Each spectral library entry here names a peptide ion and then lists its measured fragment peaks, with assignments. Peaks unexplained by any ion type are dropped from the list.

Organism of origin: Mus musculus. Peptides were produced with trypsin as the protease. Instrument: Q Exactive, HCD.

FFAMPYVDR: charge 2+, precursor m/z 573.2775
104.0534|3% <immonium M>
112.0868|2% <immonium R-NH3>
120.0810|100% <immonium F>
136.0759|11% <immonium Y>
175.1192|21% <y_1>
191.1177|9% <int. FA-CO>
219.1126|9% <int. FA>
233.1287|2% <int. PY-CO>
261.1228|7% <int. PY>
267.1490|48% <a_2>
273.1203|3% <y_2-NH3>
295.1441|39% <b_2>
325.1701|8% <y_5^2>
366.1809|27% <b_3>
632.3073|4% <y_5-NH3>
649.3295|60% <y_5>
780.3683|12% <y_6>
851.4078|39% <y_7>
Confidence: 99%

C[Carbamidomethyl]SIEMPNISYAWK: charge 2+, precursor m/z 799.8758
129.1029|6% <y_1-H2O>
130.0859|7% <y_1-NH3>
133.0433|10% <a_1>
136.0760|37% <immonium Y>
147.1132|8% <y_1>
173.1286|12% <int. SI-CO>
201.1234|9% <int. SI>
212.1025|8% <int. PN>
220.0748|15% <a_2>
230.0592|11% <b_2-H2O>
248.0703|29% <b_2>
261.0890|6% <int. EM>
325.1884|7% <int. PNI>
343.1440|36% <b_3-H2O>
361.1555|31% <b_3>
490.1997|26% <b_4>
654.3244|14% <y_5>
961.4830|10% <y_8-NH3>
978.5065|100% <y_8>
Confidence: 99%

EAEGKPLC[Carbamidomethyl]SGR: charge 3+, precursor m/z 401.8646
84.0452|38% <immonium E-H2O>
84.0816|48% <immonium K-NH3>
86.0972|20% <immonium L/I>
101.1078|1% <immonium K>
102.0556|47% <a_1>
112.0875|4% <immonium R-NH3>
133.0433|18% <immonium C(cam)>
158.0928|6% <y_1-NH3>
173.0926|23% <a_2>
175.1196|18% <y_1>
183.0769|28% <b_2-H2O>
183.1498|11% <int. PL-CO>
186.1241|34% <int. GK>
201.0868|7% <b_2>
211.1447|7% <int. PL>
232.1414|8% <y_2>
240.1049|1% <y_4^2>
312.1191|2% <b_3-H2O>
319.1732|38% <y_3>
345.1740|27% <y_6^2>
371.1764|2% <int. PLC[Carbamidomethyl]>
409.2225|2% <y_7^2>
437.7342|7% <y_8^2>
438.2334|7% <y_8^2 iso1>
462.1789|7% <y_4-NH3>
479.2038|42% <y_4>
493.2494|27% <y_9-H2O^2>
497.2322|2% <b_5-H2O>
502.2508|4% <y_9^2>
592.2892|15% <y_5>
689.3408|100% <y_6>
Confidence: 99%

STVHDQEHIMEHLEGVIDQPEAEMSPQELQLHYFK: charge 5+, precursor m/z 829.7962
294.1802|22% <y_2>
298.1385|29% <int. PEA>
355.1606|12% <int. QPE>
427.1813|23% <int. PEAE>
457.2455|24% <y_3>
467.7086|11% <b_8^2>
562.9297|8% <b_14^3>
581.9325|62% <b_15^3>
594.3038|38% <y_4>
614.9536|24% <b_16^3>
645.2554|23% <int. PEAEMS>
649.6541|59% <y_16^3>
651.8479|65% <y_10^2>
690.9889|40% <b_18^3>
707.3889|11% <y_5>
722.8175|28% <b_12^2>
723.3174|33% <b_12^2 iso1>
779.3608|11% <b_13^2>
797.3458|26% <b_7>
843.8793|31% <b_14^2>
860.9167|35% <y_14^2>
861.4168|53% <y_14^2 iso1>
872.3967|53% <b_15^2>
872.8914|77% <b_15^2 iso1>
921.9252|95% <b_16^2>
948.5211|12% <y_7>
973.9685|77% <y_16^2>
978.4671|30% <b_17^2>
1029.4814|9% <b_9-H2O>
1035.9849|55% <b_18^2>
1036.4797|100% <b_18^2 iso1>
1090.9998|10% <b_19-H2O^2>
1100.0164|68% <b_19^2>
1302.6888|77% <y_10>
1307.5732|13% <b_11>
1389.7034|34% <y_11>
Confidence: 99%